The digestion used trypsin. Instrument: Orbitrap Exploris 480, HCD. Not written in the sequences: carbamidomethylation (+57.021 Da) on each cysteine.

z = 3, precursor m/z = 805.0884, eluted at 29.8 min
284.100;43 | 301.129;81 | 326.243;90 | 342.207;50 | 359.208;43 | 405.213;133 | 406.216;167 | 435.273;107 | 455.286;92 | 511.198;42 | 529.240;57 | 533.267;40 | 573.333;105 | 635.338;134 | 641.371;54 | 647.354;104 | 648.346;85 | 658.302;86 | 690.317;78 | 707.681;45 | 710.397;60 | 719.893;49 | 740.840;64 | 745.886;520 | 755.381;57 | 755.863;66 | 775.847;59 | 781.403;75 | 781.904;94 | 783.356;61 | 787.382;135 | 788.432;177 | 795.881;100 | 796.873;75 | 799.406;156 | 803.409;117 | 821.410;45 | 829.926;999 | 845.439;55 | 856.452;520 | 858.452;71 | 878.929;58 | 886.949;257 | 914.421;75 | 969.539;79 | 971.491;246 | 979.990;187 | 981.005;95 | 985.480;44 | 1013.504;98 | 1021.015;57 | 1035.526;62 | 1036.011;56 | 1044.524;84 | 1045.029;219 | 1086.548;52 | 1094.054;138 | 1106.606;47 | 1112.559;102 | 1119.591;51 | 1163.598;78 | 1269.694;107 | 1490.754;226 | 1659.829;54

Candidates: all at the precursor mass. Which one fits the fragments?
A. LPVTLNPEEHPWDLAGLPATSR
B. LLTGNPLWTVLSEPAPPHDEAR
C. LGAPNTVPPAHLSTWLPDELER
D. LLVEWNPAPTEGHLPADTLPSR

Answer: D

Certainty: 0.99
What each peak is:
mz,ion
359.208,y3 +PSR
573.333,y5 +TL
856.452,y8 +PAD
969.539,y9 +L
1106.606,y10 +H
1163.598,y11 +G
1490.754,y14 +PTE
745.886,y14(2+)
781.403,y15(2+) +A
829.926,y16(2+) +P
886.949,y17(2+) +N
979.990,y18(2+) +W
1044.524,y19(2+) +E
1094.054,y20(2+) +V
326.243,b3 +LLV
455.286,b4 +E
641.371,b5 +W
971.491,b18(2+)
821.410,y16-17(2+)
1035.526,y19-18(2+)
1036.011,y19-17(2+)
799.406,precursor-17(3+)
301.129,internal-WN
529.240,internal-VEWN
781.904,y15(2+) iso1